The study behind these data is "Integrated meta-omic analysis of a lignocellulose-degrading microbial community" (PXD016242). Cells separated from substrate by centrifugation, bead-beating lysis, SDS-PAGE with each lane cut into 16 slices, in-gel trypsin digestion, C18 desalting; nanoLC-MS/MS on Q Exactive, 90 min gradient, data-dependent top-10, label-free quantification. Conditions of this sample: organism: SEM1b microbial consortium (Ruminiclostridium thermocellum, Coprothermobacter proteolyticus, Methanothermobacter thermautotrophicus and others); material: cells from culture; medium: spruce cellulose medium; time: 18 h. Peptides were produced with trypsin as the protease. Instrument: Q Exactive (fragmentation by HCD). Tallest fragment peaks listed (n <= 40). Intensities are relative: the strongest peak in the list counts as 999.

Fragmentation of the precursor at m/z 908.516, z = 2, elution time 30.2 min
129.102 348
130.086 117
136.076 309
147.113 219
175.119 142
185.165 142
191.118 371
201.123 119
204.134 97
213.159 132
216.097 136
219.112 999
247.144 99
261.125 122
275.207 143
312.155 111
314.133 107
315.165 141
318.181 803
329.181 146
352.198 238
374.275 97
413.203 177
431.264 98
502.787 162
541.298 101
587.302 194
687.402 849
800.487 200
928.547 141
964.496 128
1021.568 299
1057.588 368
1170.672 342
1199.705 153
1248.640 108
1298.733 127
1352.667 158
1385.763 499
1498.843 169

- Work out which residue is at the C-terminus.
  K, that is, lysine.

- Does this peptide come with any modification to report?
  No, nothing to report.

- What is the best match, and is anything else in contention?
  AFVLSQLEQLPSEVKK - 99%

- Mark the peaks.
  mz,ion
147.113,y1
275.207,y2
374.275,y3
687.402,y6
800.487,y7
928.547,y8
1057.588,y9
1170.672,y10
1298.733,y11
1385.763,y12
1498.843,y13
219.112,b2
318.181,b3
431.264,b4
129.102,y1-H2O
130.086,y1-NH3
191.118,a2
185.165,internal-VL-CO
201.123,internal-LS
213.159,internal-VL
216.097,internal-SQ
247.144,internal-FV
314.133,internal-PSE
329.181,internal-LSQ
413.203,internal-PSEV
541.298,internal-PSEVK

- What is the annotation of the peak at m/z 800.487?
  The peak at m/z 800.487 is the ion y7, which here means the last 7 residues (LPSEVKK), charge 1+.

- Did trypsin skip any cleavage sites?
  Uncut after K15; total 1.